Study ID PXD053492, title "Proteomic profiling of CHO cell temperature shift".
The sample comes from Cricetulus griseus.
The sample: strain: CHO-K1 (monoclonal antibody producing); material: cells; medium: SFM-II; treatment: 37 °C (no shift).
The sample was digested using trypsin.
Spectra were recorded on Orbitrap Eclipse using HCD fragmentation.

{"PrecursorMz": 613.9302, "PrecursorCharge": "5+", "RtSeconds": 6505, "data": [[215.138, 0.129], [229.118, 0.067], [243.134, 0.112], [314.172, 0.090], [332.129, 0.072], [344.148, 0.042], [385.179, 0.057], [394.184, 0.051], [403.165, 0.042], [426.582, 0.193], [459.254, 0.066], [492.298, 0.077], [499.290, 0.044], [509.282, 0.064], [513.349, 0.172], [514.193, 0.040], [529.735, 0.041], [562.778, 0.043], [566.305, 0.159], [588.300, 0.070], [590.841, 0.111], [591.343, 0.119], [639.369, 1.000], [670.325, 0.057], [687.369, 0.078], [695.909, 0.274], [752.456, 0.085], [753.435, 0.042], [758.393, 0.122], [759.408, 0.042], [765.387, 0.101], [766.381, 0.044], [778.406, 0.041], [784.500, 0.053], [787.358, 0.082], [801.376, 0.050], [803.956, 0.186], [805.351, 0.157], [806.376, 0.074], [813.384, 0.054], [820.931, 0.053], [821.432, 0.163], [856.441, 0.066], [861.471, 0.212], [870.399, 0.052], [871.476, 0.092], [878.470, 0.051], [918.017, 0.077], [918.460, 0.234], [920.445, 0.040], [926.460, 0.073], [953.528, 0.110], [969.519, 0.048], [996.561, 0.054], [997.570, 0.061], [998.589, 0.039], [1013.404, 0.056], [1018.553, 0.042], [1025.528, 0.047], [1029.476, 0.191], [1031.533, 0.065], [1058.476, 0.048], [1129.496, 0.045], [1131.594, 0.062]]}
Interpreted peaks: 513.349 = y4 | 590.841 = y10^2 | 639.369 = y11^2 | 426.582 = y11^3 | 695.909 = y12^2 | 752.456 = y13^2 | 803.956 = y14^2 | 861.471 = y15^2 | 918.017 = y16^2 | 953.528 = y17^2 | 918.460 = b10 | 1031.533 = b11 | 344.148 = b8-NH3^2 | 787.358 = b9-H2O | 394.184 = b9-H2O^2 | 215.138 = TL internal | 229.118 = LD internal | 243.134 = LE internal | 314.172 = LEA internal | 332.129 = LDC internal | 403.165 = ALDC internal | 591.343 = y10^2 13C
Matches: {"KDGSASGTTLLEALDCILPPTRPTDKPLR": "90%"}
Elemental formula: C132H225N37O44S | Monoisotopic mass: 3064.6227 Da | Precursor mass error: -2.6 ppm | Backbone bonds with an ion: 11 of 28